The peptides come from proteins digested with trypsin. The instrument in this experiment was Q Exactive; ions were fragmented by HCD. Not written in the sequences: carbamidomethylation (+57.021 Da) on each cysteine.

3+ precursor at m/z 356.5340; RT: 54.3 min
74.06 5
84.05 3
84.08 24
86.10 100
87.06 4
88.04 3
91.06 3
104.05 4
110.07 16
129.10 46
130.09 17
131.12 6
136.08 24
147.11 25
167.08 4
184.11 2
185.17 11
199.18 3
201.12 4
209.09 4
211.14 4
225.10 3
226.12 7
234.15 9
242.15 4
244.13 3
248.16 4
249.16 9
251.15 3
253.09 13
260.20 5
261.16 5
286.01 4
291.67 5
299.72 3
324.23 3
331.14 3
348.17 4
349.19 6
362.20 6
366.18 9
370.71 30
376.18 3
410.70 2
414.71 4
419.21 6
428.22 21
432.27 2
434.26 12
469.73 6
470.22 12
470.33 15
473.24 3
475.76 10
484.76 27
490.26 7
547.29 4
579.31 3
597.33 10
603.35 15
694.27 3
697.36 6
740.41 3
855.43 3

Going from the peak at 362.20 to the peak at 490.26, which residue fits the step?
gap=128.06; residue=glutamine (Q); residue mass=128.06

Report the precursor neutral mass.
1066.580 Da = 3 × (m/z − 1.00728).

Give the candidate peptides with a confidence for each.
VLDHLQNTK
Match confidence: 0.99

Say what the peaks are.
- y(1)++, 74.06
- Imm-Q-NH3, 84.05
- Imm-K-NH3, 84.08
- Imm-L/I, 86.10
- Imm-N, 87.06
- Imm-D, 88.04
- Imm-H, 110.07
- y(1)-H2O, 129.10
- y(1)-NH3, 130.09
- y(1), 147.11
- a(2), 185.17
- internal-DH-CO, 225.10
- internal-LQ, 242.15
- y(2), 248.16
- internal-HL, 251.15
- internal-DH, 253.09
- y(3), 362.20
- internal-LDH, 366.18
- y(6)++, 370.71
- y(7)-H2O++, 419.21
- y(7)++, 428.22
- y(4)-NH3, 473.24
- y(8)-H2O++, 475.76
- y(8)++, 484.76
- y(4), 490.26
- y(5), 603.35
- y(6), 740.41
- y(7), 855.43